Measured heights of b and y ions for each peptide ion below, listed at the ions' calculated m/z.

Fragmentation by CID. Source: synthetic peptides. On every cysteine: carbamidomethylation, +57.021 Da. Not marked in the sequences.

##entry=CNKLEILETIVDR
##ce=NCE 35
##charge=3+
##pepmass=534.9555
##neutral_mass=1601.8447
M/Z	I	ion
175.119	0.09	y1
195.111	0.01	y3^2
202.092	0.01	b3^2
251.653	0.02	y4^2
275.081	0.03	b2
290.146	0.21	y2
302.177	0.08	y5^2
323.155	0.01	b5^2
366.698	0.05	y6^2
379.697	0.17	b6^2
389.214	1.00	y3
403.176	0.08	b3
423.240	0.11	y7^2
436.239	0.48	b7^2
479.782	0.03	y8^2
500.760	0.63	b8^2
502.298	0.41	y4
516.260	0.66	b4
551.284	0.46	b9^2
600.845	0.04	y10^2
603.346	0.62	y5
607.826	0.42	b10^2
645.302	0.23	b5
657.360	0.14	b11^2
721.914	0.03	y12^2
732.389	0.37	y6
758.387	0.46	b6
845.473	0.05	y7
871.471	0.17	b7
958.557	0.01	y8
1000.513	0.07	b8
1101.561	0.02	b9
1214.645	0.01	b10
END

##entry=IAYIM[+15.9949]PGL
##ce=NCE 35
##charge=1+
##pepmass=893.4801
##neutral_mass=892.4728
M/Z	I	ion
286.176	0.03	y3
348.192	0.04	b3
433.212	0.18	y4
461.276	0.03	b4
546.296	0.05	y5
608.311	1.00	b5
705.364	0.03	b6
709.359	0.09	y6
762.385	0.14	b7
780.396	0.01	y7
END

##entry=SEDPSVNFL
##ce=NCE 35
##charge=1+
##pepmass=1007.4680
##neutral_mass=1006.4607
M/Z	I	ion
332.109	0.03	b3
393.213	0.04	y3
429.162	0.01	b4
492.282	0.03	y4
516.194	0.05	b5
579.314	0.05	y5
615.262	1.00	b6
676.366	0.99	y6
729.305	0.73	b7
791.393	0.38	y7
876.373	0.93	b8
920.436	0.01	y8
END

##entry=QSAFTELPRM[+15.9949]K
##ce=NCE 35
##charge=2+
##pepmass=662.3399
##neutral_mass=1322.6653
M/Z	I	ion
216.098	0.07	b2
287.135	0.04	b3
294.148	0.02	y2
330.697	0.01	y5^2
395.218	0.01	y6^2
434.203	0.07	b4
445.742	0.07	y7^2
450.249	0.09	y3
515.769	0.04	b9^2
519.276	0.07	y8^2
535.251	0.03	b5
547.302	1.00	y4
554.795	0.22	y9^2
589.287	0.17	b10^2
598.311	0.24	y10^2
777.378	0.06	b7
789.429	0.25	y6
874.430	0.01	b8
890.476	0.37	y7
1030.532	0.05	b9
1037.545	0.18	y8
1108.582	0.12	y9
1177.567	0.09	b10
1195.614	0.03	y10
END

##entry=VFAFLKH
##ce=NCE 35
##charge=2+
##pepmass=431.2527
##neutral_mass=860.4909
M/Z	I	ion
156.077	0.17	y1
247.144	0.34	b2
272.666	0.02	y4^2
284.172	0.03	y2
308.184	0.09	y5^2
318.181	0.10	b3
353.718	0.01	b6^2
381.719	0.39	y6^2
397.256	0.07	y3
465.250	0.03	b4
544.324	0.23	y4
578.334	0.11	b5
615.361	1.00	y5
706.429	0.04	b6
762.430	0.11	y6
END

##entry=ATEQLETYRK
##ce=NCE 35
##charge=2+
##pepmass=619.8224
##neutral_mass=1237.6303
M/Z	I	ion
302.135	0.04	b3
303.214	0.12	y2
405.229	0.02	y6^2
430.193	0.12	b4
466.277	0.17	y3
469.259	0.24	y7^2
533.780	0.61	y8^2
543.277	0.15	b5
546.770	0.11	b9^2
567.325	0.77	y4
584.304	0.47	y9^2
672.320	0.07	b6
696.367	1.00	y5
773.368	0.03	b7
809.452	0.70	y6
936.431	0.03	b8
937.510	0.34	y7
1066.553	0.17	y8
1092.532	0.22	b9
1167.600	0.01	y9
END

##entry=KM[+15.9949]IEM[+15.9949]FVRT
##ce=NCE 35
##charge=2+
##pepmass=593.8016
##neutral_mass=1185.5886
M/Z	I	ion
276.138	0.35	b2
276.167	0.35	y2
333.153	0.01	b5^2
335.173	0.01	y5^2
375.235	0.09	y3
389.222	0.06	b3
406.688	0.03	b6^2
456.222	0.03	b7^2
456.236	0.03	y7^2
518.264	0.18	b4
522.303	0.25	y4
534.272	0.55	b8^2
665.300	0.03	b5
669.339	0.48	y5
798.381	0.48	y6
812.368	0.07	b6
911.437	1.00	b7
911.466	1.00	y7
1058.501	0.91	y8
1067.538	0.01	b8
END

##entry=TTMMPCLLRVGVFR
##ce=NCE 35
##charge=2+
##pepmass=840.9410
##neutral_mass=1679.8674
M/Z	I	ion
322.187	0.10	y2
334.143	0.22	b3
421.256	0.09	y3
465.184	0.11	b4
478.277	0.48	y4
480.311	0.16	y8^2
560.326	0.15	y9^2
562.236	0.07	b5
577.346	0.80	y5
602.306	0.05	b10^2
608.853	1.00	y10^2
630.817	0.13	b11^2
674.373	0.53	y11^2
680.351	0.18	b12^2
722.267	0.15	b6
733.447	0.28	y6
739.893	0.44	y12^2
790.417	0.39	y13^2
846.531	0.07	y7
948.435	0.03	b8
959.615	0.07	y8
1104.536	0.45	b9
1119.646	0.06	y9
1203.605	0.19	b10
1216.698	0.33	y10
1260.626	0.37	b11
1347.739	0.03	y11
1359.695	0.29	b12
1478.779	0.36	y12
1506.763	0.97	b13
END

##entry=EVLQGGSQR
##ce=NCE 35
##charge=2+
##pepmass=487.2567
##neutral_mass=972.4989
M/Z	I	ion
175.119	0.36	y1
224.119	0.01	y4^2
229.118	0.25	b2
303.178	0.11	y2
342.202	0.31	b3
373.201	0.07	y7^2
390.210	0.08	y3
422.735	0.16	y8^2
447.231	0.10	y4
470.261	0.76	b4
504.252	0.07	y5
527.282	0.07	b5
584.304	0.02	b6
632.311	1.00	y6
671.336	0.05	b7
745.395	0.24	y7
799.394	0.16	b8
844.464	0.01	y8
END

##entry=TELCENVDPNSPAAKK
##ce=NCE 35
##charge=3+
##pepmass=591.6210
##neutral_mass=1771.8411
M/Z	I	ion
209.145	0.01	y4^2
231.098	0.09	b2
275.208	0.01	y2
301.187	0.01	y6^2
344.182	0.02	b3
346.245	0.01	y3
358.208	0.01	y7^2
406.735	0.14	y8^2
417.282	0.01	y4
464.248	0.03	y9^2
504.212	0.01	b4
513.783	0.01	y10^2
514.335	0.03	y5
570.804	0.03	y11^2
601.367	0.01	y6
633.255	0.01	b5
635.325	0.07	y12^2
715.341	0.26	y13^2
715.410	0.26	y7
747.298	0.01	b6
771.883	1.00	y14^2
812.462	0.05	y8
836.404	0.03	y15^2
846.366	0.01	b7
927.489	0.01	y9
961.393	0.04	b8
1026.558	0.01	y10
1058.446	0.01	b9
1140.601	0.01	y11
1172.489	0.01	b10
1259.521	0.01	b11
1269.643	0.01	y12
1498.648	0.01	b14
END

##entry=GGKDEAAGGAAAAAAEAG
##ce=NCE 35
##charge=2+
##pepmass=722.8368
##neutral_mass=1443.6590
M/Z	I	ion
243.145	0.01	b3
276.119	0.03	y3
347.156	0.04	y4
358.172	0.02	b4
372.170	0.01	b9^2
407.688	0.01	b10^2
418.193	0.05	y5
443.207	0.01	b11^2
478.725	0.01	b12^2
487.215	0.06	b5
489.230	0.08	y6
514.244	0.05	b13^2
549.762	0.06	b14^2
558.252	0.15	b6
560.267	0.09	y7
585.281	0.15	b15^2
629.289	0.29	b7
631.305	0.11	y8
649.802	1.00	b16^2
665.815	0.01	y16^2
685.321	0.62	b17^2
686.310	0.08	b8
694.326	0.01	y17^2
702.342	0.03	y9
743.332	0.06	b9
759.363	0.04	y10
814.369	0.21	b10
816.385	0.14	y11
885.406	0.24	b11
887.422	0.11	y12
956.443	0.25	b12
958.459	0.04	y13
1027.480	0.27	b13
1087.501	0.01	y14
1098.517	0.25	b14
1169.555	0.19	b15
1202.528	0.01	y15
1298.597	0.02	b16
END

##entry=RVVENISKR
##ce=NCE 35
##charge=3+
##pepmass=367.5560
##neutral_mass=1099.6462
M/Z	I	ion
152.111	0.01	y2^2
175.119	0.09	y1
178.126	0.01	b3^2
195.627	0.04	y3^2
252.169	0.04	y4^2
256.177	0.03	b2
299.669	0.02	b5^2
303.214	0.08	y2
309.190	0.16	y5^2
355.245	0.14	b3
356.211	1.00	b6^2
390.246	0.50	y3
399.727	0.01	b7^2
423.246	0.02	y7^2
463.775	0.02	b8^2
472.780	0.04	y8^2
484.288	0.18	b4
503.330	0.05	y4
598.331	0.27	b5
617.373	0.02	y5
711.415	0.02	b6
746.416	0.01	y6
798.447	0.01	b7
845.484	0.01	y7
END

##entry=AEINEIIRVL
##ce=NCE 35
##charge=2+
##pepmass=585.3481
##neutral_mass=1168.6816
M/Z	I	ion
201.087	0.06	b2
231.170	0.12	y2
314.171	0.04	b3
387.271	0.58	y3
428.214	0.04	b4
470.267	1.00	b8^2
485.308	0.22	y8^2
500.355	0.34	y4
519.801	0.69	b9^2
549.830	0.01	y9^2
557.257	0.12	b5
613.440	0.21	y5
670.341	0.17	b6
742.482	0.09	y6
783.425	0.25	b7
856.525	0.19	y7
939.526	0.34	b8
969.609	0.08	y8
1038.594	0.09	b9
1098.652	0.01	y9
END